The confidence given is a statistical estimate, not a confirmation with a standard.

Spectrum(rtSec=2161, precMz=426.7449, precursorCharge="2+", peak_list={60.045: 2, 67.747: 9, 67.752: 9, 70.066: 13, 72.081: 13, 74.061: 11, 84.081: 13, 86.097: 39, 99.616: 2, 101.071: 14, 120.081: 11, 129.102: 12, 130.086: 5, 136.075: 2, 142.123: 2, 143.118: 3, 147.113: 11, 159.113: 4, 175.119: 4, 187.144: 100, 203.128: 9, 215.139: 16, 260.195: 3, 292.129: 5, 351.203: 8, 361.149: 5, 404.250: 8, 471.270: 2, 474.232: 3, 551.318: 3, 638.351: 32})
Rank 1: TLSFGSLK [99%]
Mods: none | Calculated monoisotopic mass: 851.4753 Da | Error: -0.0 ppm | Matched intensity: 72% | Backbone bonds with an ion: 5 of 7 | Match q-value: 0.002 | Precursor neutral mass: 851.475 Da | Order not fixed by the main ion series: T1-L2, G5-S6
Peak labels: imm(S) at 60.045, a1 at 74.061, imm(K-NH3) at 84.081, imm(L/I) at 86.097, imm(F) at 120.081, y1-H2O at 129.102, y1-NH3 at 130.086, y1 at 147.113, a2 at 187.144, b2 at 215.139, y2 at 260.195, SFG internal at 292.129, y4 at 404.250, y5 at 551.318, y6 at 638.351

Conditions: Biological source: Saccharomyces cerevisiae. Conditions of this sample: strain: BY4741; material: cells; genotype: ARD1-protein A tagged; treatment: bait Ard1p (NatA); extract: IgG affinity purification of translating ribosomes (sel-TRAP). Enzyme used for proteolysis: trypsin. Acquired on Q Exactive with HCD.